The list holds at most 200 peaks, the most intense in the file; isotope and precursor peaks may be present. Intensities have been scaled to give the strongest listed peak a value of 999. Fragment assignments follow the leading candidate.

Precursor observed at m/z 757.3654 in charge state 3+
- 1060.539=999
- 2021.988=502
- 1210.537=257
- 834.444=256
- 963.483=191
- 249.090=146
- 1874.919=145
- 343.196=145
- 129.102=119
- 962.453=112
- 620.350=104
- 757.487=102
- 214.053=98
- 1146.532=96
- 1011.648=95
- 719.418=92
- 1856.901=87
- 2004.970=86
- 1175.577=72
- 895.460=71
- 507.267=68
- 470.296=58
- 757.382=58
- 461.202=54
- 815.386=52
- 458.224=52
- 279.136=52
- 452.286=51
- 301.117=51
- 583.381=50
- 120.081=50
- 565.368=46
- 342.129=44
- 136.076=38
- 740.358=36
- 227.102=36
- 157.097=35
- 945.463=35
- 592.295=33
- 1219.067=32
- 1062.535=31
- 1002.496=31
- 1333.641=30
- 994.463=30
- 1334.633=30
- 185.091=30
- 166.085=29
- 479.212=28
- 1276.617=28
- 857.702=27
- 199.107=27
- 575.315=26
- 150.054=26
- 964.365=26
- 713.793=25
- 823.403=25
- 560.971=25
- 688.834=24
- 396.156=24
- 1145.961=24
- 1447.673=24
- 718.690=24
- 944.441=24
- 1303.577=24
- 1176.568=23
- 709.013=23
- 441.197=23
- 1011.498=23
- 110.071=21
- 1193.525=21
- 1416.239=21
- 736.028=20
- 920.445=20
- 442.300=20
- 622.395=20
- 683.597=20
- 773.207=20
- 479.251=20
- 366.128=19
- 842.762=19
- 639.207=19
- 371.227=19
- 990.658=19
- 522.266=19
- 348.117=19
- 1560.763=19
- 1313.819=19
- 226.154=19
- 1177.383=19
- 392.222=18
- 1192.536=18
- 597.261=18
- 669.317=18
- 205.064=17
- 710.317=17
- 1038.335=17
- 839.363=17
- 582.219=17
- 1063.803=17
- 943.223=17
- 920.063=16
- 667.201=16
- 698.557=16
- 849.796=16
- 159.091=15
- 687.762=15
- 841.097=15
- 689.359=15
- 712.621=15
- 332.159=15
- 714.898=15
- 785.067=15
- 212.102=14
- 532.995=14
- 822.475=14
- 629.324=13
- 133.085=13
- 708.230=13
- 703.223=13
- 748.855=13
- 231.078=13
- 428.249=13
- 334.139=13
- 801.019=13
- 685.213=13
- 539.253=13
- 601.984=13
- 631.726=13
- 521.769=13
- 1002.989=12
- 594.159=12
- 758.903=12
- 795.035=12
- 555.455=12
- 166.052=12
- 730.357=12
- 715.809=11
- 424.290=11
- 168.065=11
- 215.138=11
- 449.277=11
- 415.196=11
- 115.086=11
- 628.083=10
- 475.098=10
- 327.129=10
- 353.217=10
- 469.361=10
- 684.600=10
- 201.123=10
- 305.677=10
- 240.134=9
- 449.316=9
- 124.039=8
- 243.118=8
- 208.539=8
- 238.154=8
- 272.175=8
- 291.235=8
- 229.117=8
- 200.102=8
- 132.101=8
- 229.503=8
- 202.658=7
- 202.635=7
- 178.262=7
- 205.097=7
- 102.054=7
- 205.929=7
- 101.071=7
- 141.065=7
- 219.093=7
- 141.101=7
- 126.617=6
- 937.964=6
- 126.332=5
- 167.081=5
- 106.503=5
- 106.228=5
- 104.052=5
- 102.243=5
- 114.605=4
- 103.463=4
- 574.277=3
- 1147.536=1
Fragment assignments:
102.054 → imm E
104.052 → imm M
120.081 → imm F
166.085 → y1
185.091 → b2-CH4SO
199.107 → internal PE-CO
205.097 → internal FG
227.102 → internal PE
231.078 → b2-H2O
249.090 → b2
332.159 → b3-CH4SO
334.139 → y3-NH3
342.129 → internal DPE
353.217 → internal EKL-H2O
371.227 → internal EKL
396.156 → b3
428.249 → internal GEKL
441.197 → internal PEDV
507.267 → y4
521.769 → y9-H2O(2+)
539.253 → b10-H2O(2+)
582.219 → b5
597.261 → b11-NH3(2+)
620.350 → y5
710.317 → b6
719.418 → y6
736.028 → precursor-CH4SO(3+)
823.403 → b7
834.444 → y7
937.964 → y17(2+)
963.483 → y8
994.463 → b9
1002.496 → y18-H2O(2+)
1002.989 → y18-H2O(2+) M+1
1011.498 → y18(2+)
1060.539 → y9
1146.532 → b11-CH4SO
1147.536 → b11-CH4SO M+1
1175.577 → y10
1192.536 → b11-H2O
1210.537 → b11
1276.617 → y11
1333.641 → y12
1334.633 → y12 M+1
1447.673 → y13
1560.763 → y14
1856.901 → y17-H2O
1874.919 → y17
2004.970 → y18-NH3
2021.988 → y18
Peptide call: TM[Oxidation]FGEKLNGTDPEDVIRNAF (almost certain)
Formula: C98H152N26O34S
Precursor error: +2.6 ppm
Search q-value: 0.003
Residues the ladder does not order: T1-M2, G4-E5, R17-A19

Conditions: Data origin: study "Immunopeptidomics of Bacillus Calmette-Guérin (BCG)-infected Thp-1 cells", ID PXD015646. Digestion protocol: none (no protease). Mass spectrometer used: Orbitrap Fusion Lumos.